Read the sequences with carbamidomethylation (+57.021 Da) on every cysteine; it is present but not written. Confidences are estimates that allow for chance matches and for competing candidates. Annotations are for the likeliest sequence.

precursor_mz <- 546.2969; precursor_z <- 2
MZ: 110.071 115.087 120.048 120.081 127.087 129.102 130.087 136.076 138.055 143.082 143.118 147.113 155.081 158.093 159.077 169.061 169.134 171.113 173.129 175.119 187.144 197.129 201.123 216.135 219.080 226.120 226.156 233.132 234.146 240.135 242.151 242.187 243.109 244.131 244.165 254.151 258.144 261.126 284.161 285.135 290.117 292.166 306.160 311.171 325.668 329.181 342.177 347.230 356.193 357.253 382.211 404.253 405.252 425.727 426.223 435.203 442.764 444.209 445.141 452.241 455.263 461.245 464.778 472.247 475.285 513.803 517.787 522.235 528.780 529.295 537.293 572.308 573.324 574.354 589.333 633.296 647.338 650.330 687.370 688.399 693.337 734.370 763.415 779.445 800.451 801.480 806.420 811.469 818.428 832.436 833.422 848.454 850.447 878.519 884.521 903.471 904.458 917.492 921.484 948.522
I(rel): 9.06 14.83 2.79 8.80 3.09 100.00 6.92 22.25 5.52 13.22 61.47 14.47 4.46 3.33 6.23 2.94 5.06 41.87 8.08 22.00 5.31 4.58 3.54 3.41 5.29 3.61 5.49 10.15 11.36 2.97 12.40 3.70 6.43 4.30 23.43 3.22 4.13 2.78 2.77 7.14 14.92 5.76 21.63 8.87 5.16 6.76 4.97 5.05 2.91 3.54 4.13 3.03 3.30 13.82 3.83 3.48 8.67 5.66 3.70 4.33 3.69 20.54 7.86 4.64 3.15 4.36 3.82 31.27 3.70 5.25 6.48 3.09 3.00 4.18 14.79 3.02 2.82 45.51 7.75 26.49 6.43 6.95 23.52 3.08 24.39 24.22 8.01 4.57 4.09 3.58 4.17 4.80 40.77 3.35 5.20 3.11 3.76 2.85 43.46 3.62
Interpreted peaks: 175.119 is y1, 306.160 is y2, 435.203 is y3, 522.235 is y4, 650.330 is y5, 325.668 is y5^2, 763.415 is y6, 382.211 is y6^2, 850.447 is y7, 425.727 is y7^2, 921.484 is y8, 461.245 is y8^2, 517.787 is y9^2, 171.113 is b2, 242.151 is b3, 329.181 is b4, 158.093 is y1-NH3, 832.436 is y7-H2O, 833.422 is y7-NH3, 903.471 is y8-H2O, 904.458 is y8-NH3, 452.241 is y8-H2O^2, 311.171 is b4-H2O, 143.118 is a2, 537.293 is prec-H2O^2, 159.077 is int. AS, 173.129 is int. SL-CO, 201.123 is int. SL, 216.135 is int. KS, 242.187 is int. LK
What it could be:
1) GLASLKSEMR (0.99)
Precursor error: -1.1 ppm
From protein: Laminin subunit gamma-2 (LAMC2, Q13753)
Order not shown by the fragments: none

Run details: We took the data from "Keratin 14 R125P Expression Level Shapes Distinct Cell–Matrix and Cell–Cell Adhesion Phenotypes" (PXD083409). Derived from Homo sapiens. Proteins were proteolysed with trypsin. For these measurements the instrument was Q Exactive HF.